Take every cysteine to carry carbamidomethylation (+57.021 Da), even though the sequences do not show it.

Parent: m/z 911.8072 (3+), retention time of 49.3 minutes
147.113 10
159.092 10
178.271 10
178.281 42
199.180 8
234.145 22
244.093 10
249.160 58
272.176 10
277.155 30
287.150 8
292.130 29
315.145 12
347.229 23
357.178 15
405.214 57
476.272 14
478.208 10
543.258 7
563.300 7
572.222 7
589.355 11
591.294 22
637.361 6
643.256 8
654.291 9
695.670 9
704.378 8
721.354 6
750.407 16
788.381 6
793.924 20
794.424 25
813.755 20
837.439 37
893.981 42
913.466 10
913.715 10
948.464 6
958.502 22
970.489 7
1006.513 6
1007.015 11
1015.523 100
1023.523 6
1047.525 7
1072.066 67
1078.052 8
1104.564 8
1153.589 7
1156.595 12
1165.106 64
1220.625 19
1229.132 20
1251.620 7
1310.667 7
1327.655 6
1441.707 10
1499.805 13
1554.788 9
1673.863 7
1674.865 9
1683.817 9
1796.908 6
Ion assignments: y1 (147.113); immonium W (159.092); y2 (234.145); NE internal (244.093); a2 (249.160); b2 (277.155); QW-CO internal (287.150); YQ internal (292.130); QW internal (315.145); y3 (347.229); INE internal (357.178); b3 (405.214); y4 (476.272); YQW internal (478.208); WINE internal (543.258); a4 (563.300); y5 (589.355); b4 (591.294); y11²⁺ (637.361); b5 (704.378); y13²⁺ (750.407); y14²⁺ (793.924); y14²⁺ iso1 (794.424); y15²⁺ (837.439); y16²⁺ (893.981); y17²⁺ (958.502); y18-H2O²⁺ (1006.513); y18-NH3²⁺ (1007.015); y18²⁺ (1015.523); y19²⁺ (1072.066); y20-NH3²⁺ (1156.595); y20²⁺ (1165.106); y21-NH3²⁺ (1220.625); y21²⁺ (1229.132); y22²⁺ (1310.667); y13 (1499.805); y15 (1673.863); y15 iso1 (1674.865)
ID: IYQWINELSSPETRENALLELSK
Probability: 0.99
Close rivals: none close
Elemental formula: C122H193N31O40; Precursor mass error: -0.9 ppm; Matched intensity: 77%; Backbone bonds with an ion: 16 of 22; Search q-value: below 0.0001; Observed mass: 2732.400 Da

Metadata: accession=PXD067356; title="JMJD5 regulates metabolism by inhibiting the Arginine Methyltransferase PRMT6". Species listed for the study: Homo sapiens and Mus musculus. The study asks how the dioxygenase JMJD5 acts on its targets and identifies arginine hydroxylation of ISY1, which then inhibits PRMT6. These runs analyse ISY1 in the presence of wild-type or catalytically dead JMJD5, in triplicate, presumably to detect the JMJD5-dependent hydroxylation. Proteins were digested with trypsin. For these measurements the instrument was Orbitrap Fusion Lumos and fragmentation was done by HCD.